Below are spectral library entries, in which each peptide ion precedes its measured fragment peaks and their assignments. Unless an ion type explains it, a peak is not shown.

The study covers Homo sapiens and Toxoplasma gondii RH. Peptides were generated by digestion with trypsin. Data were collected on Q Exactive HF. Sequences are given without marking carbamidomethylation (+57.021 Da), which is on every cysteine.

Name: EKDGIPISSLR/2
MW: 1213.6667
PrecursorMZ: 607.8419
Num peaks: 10
175.119 79 y1+
240.135 14 b2-H2O+
258.147 17 b2+
288.203 16 y2+
402.199 68 a4+
412.183 33 b4-H2O+
430.193 58 b4+
462.270 29 y4+
672.415 454 y6+
785.490 999 y7+
Confidence in the match: strong

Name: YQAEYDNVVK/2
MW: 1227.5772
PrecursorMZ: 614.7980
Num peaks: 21
101.072 18 Imm-Q
129.103 78 y1-H2O+
130.087 18 y1-NH3+
136.076 277 Imm-Y
246.182 42 y2+
275.103 52 b2-NH3+
292.130 132 b2+
313.189 13 internal NVV
345.251 21 y3+
363.167 28 b3+
393.141 75 internal YDN
459.296 102 y4+
479.179 20 internal AEYD
492.210 98 b4+
522.180 41 internal EYDN
524.262 63 y9-H2O++
574.322 127 y5+
737.382 295 y6+
866.422 218 y7+
937.462 999 y8+
1048.496 345 y9-NH3+
Confidence in the match: very strong